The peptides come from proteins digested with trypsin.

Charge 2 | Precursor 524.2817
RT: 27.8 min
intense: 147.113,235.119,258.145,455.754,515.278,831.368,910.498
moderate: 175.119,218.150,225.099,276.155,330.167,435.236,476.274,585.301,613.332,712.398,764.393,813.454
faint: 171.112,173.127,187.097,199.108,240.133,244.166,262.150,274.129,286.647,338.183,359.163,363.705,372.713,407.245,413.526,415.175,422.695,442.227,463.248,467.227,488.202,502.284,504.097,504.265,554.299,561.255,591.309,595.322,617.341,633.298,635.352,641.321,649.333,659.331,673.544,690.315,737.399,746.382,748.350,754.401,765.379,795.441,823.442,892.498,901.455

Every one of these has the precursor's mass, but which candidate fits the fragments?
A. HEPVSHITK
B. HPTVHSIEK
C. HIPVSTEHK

B. Looking at matched b and y ions, we get 4 for A, 14 for B and 6 for C.

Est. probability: 0.99
Assignments:
147.113: y1
276.155: y2
476.274: y4
613.332: y5
712.398: y6
813.454: y7
910.498: y8
455.754: y8++
235.119: b2
435.236: b4
286.647: b5++
659.331: b6
330.167: b6++
901.455: b8
258.145: y2-H2O
595.322: y5-H2O
795.441: y7-H2O
892.498: y8-H2O
641.321: b6-H2O
754.401: b7-H2O
442.227: b8-H2O++
515.278: precursor-H2O++
171.112: int. PT-CO
199.108: int. PT
225.099: int. HS
338.183: int. TVH
467.227: int. HSIE
635.352: int. PTVHSI